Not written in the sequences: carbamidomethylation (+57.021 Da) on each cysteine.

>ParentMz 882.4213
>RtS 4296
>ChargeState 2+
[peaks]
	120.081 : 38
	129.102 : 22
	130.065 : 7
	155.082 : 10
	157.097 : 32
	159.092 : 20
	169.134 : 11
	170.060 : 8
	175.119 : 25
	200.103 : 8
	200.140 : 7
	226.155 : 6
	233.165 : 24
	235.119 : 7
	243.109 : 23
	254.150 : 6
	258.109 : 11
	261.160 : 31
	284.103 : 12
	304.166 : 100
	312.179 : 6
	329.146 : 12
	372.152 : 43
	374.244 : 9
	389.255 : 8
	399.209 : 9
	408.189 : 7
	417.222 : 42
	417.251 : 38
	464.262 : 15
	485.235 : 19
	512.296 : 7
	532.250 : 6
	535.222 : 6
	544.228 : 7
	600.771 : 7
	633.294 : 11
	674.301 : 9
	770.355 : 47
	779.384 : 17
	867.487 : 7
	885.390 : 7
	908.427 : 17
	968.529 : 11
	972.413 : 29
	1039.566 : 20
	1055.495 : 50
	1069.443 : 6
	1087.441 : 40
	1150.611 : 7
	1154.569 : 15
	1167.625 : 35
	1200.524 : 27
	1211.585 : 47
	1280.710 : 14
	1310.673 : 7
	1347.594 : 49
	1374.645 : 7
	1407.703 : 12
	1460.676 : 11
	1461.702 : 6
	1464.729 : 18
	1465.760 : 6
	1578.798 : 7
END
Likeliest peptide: [Carbamyl]-LFIFIDSDHTDNQR, probability 99%
Chemical formula: C77H114N22O26
Mass error: +0.3 ppm
Bonds covered: 12 of 13
Protein match: Protein disulfide-isomerase (P4HB, P07237)
Protein positions: 287-300
Assigned peaks:
304.166 b2
1347.594 y11
770.355 y6
417.222 y3
1087.441 y9
417.251 b3
120.081 immonium F
157.097 b1
261.160 FI internal
972.413 y8
1200.524 y10
175.119 y1
233.165 FI-CO internal
243.109 NQ internal
129.102 a1
1460.676 y12
633.294 y5
399.209 y3-H2O
374.244 IFI internal
389.255 a3
600.771 y10++
544.228 y9++
885.390 y7
1069.443 y9-H2O
535.222 y9-H2O++
532.250 y4
Looks chimeric with: WNGPVGVFEWEAFAR, charge 2, m/z 882.93; its peaks: y4 464.262, y6 779.384, y7 908.427, y8 1055.495, y9 1154.569, y10 1211.585, y12 1407.703, y13 1464.729

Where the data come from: The sample under study is from Homo sapiens. The sample: clinical group: histologically normal; time: adult; material: monocytes; extract: basic reversed-phase peptide fractionation; method: basic reversed-phase fractionation, LTQ Orbitrap Elite; fraction: 02. MS/MS fragmentation: HCD.